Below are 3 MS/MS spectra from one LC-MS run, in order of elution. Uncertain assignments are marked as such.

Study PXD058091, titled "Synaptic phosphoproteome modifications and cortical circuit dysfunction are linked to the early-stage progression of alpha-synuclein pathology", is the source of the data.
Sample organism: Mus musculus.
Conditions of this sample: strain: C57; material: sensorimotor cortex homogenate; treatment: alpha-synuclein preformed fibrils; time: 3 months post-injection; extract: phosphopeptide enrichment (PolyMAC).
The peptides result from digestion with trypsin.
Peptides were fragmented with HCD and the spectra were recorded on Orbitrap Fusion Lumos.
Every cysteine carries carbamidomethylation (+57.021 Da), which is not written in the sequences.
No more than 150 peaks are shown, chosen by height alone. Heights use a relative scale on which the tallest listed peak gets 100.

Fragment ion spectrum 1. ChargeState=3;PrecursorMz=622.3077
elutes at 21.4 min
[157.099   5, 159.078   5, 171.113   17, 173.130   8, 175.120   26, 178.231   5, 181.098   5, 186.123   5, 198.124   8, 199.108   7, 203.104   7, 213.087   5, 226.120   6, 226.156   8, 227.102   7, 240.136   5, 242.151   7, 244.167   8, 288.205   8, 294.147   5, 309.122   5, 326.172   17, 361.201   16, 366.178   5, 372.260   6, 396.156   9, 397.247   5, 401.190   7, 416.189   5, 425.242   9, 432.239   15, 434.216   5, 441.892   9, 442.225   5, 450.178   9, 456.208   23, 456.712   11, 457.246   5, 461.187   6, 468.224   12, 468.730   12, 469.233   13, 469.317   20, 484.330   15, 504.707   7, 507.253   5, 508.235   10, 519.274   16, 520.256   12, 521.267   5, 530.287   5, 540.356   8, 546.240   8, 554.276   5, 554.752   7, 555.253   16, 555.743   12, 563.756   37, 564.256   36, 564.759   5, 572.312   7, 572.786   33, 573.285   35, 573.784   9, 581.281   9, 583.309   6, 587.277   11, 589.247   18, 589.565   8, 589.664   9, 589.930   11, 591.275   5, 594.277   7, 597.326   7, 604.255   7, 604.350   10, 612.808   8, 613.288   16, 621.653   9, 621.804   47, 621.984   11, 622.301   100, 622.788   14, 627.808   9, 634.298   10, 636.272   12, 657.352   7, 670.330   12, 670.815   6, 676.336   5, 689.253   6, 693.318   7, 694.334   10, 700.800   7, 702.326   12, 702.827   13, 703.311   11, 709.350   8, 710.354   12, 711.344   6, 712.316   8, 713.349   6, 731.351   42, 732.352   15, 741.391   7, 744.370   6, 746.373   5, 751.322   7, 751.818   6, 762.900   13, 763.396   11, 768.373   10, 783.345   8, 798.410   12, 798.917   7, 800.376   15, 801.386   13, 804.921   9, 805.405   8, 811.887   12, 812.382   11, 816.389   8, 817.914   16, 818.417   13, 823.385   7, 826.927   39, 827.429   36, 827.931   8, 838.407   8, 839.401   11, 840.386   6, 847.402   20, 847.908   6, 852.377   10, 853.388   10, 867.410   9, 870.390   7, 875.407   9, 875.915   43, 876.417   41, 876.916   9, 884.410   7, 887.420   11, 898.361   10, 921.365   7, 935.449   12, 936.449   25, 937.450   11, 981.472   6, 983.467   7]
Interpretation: IGASSERDAPQTS(+79.97)PVLR with an M+1 precursor 0.85; IGASSERDAPQT(+79.97)SPVLR with an M+1 precursor 0.10
Annotation for the first candidate: 175.120 -> y1, 288.205 -> y2, 484.330 -> y4, 326.172 -> y5^2, 768.373 -> y13^2, 811.887 -> y14^2, 847.402 -> y15^2, 875.915 -> y16^2, 171.113 -> b2, 242.151 -> b3, 816.389 -> b8, 887.420 -> b9, 634.298 -> y5-17, 762.900 -> y14-98^2, 798.410 -> y15-98^2, 838.407 -> y15-18^2, 826.927 -> y16-98^2, 867.410 -> y16-17^2, 870.390 -> b9-17, 763.396 -> y14-98^2 M+1, 798.917 -> y15-98^2 M+1, 827.429 -> y16-98^2 M+1, 827.931 -> y16-98^2 M+2, 847.908 -> y15^2 M+1, 876.417 -> y16^2 M+1, 876.916 -> y16^2 M+2

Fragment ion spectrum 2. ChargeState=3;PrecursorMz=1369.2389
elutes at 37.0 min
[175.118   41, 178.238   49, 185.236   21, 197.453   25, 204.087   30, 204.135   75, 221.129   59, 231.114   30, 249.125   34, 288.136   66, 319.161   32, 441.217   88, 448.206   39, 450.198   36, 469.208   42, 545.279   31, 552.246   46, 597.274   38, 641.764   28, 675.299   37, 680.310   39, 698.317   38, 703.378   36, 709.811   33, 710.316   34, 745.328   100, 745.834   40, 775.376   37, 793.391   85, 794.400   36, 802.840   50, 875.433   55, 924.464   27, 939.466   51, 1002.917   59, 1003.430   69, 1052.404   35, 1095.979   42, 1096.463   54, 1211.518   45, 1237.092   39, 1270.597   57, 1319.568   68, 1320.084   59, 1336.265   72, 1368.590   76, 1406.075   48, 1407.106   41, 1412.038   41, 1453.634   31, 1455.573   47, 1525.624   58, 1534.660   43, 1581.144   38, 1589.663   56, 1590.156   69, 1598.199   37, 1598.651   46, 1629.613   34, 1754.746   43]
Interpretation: FTGYQTIQQQSSSETEGEGGNTADAS(+79.97)SEEEGDRVEDGK with an M+2 precursor 0.50; FTGYQTIQQQSSSETEGEGGNTADASS(+79.97)EEEGDRVEDGK with an M+2 precursor 0.40
Annotation for the first candidate: 204.135 -> y2, 319.161 -> y3, 448.206 -> y4, 703.378 -> y6, 875.433 -> y8, 675.299 -> y12^2, 249.125 -> b2, 469.208 -> b4, 597.274 -> b5, 698.317 -> b6, 939.466 -> b8, 709.811 -> y13-98^2, 745.328 -> y14-98^2, 802.840 -> y15-98^2, 1002.917 -> y20-98^2, 1095.979 -> y22-98^2, 1406.075 -> y28-98^2, 231.114 -> b2-18, 288.136 -> b3-18, 680.310 -> b6-18, 793.391 -> b7-18, 221.129 -> a2, 441.217 -> a4, 450.198 -> TGYQ internal, 710.316 -> y13-98^2 M+1, 745.834 -> y14-98^2 M+1, 794.400 -> b7-18 M+1

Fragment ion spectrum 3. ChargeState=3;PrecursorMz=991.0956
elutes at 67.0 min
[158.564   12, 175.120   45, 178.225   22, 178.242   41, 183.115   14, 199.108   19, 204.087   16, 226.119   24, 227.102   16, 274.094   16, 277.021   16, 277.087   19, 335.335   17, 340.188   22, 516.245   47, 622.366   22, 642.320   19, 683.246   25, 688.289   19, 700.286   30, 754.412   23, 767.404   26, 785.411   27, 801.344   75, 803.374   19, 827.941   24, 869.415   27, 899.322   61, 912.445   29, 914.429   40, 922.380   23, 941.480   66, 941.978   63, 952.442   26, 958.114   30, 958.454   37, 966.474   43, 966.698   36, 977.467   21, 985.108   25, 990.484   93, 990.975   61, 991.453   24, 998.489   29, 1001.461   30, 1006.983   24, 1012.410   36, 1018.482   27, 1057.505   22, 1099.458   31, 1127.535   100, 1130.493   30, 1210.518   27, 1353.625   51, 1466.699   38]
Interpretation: KTTLYFDEEPELEM(+15.99)ESLTDS(+79.97)PEDR with an M+1 precursor 0.99
Annotation: 175.120 -> y1, 516.245 -> y4, 683.246 -> y5, 899.322 -> y7, 1012.410 -> y8, 922.380 -> y15^2, 754.412 -> b6, 998.489 -> b8, 1127.535 -> b9, 1353.625 -> b11, 1466.699 -> b12, 700.286 -> y6-98, 801.344 -> y7-98, 914.429 -> y8-98, 1001.461 -> y9-98, 1130.493 -> y10-98, 958.114 -> p-98^3, 199.108 -> EP-28 internal, 227.102 -> EP internal, 277.087 -> EM(+15.99) internal, 340.188 -> PEL internal, 958.454 -> p-98^3 M+1